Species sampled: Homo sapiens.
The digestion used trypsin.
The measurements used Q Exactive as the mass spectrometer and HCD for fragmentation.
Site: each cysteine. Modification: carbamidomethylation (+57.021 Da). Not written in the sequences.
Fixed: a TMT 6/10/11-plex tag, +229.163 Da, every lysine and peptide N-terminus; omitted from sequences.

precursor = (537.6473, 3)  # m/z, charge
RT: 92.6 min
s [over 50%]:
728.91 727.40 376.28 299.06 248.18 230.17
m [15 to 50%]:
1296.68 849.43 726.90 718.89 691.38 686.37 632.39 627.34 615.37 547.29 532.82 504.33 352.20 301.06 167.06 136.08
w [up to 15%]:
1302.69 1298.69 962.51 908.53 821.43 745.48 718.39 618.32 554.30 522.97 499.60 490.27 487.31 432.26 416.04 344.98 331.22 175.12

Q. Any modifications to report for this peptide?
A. The answer is no.

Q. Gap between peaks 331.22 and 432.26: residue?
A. Peak-to-peak difference 101.04; matches threonine (T), residue mass 101.05.

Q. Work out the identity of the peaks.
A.
m/z 230.17: whole tag
m/z 376.28: y1
m/z 686.37: b4-NH3
m/z 136.08: immonium Y
m/z 547.29: b3
m/z 849.43: b5-NH3
m/z 632.39: y3
m/z 532.82: y6²⁺
m/z 504.33: y2
m/z 615.37: y3-NH3
m/z 352.20: b4²⁺
m/z 908.53: y5
m/z 487.31: y2-NH3
m/z 490.27: b6²⁺
m/z 331.22: b1
m/z 554.30: b7²⁺
m/z 962.51: b6-NH3
m/z 745.48: y4
m/z 432.26: b2

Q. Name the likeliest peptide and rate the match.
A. {"TTDRYIQQK": "99%"}

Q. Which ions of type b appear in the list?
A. b1, b2, b3, b4, b6 and b7.

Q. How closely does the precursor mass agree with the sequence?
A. Theoretical m/z 537.6471; mass error +0.4 ppm.

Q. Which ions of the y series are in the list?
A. y1, y2, y3, y4, y5 and y6.

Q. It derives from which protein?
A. Metastasis-associated protein MTA2 (MTA2, O94776), residues 312 to 320.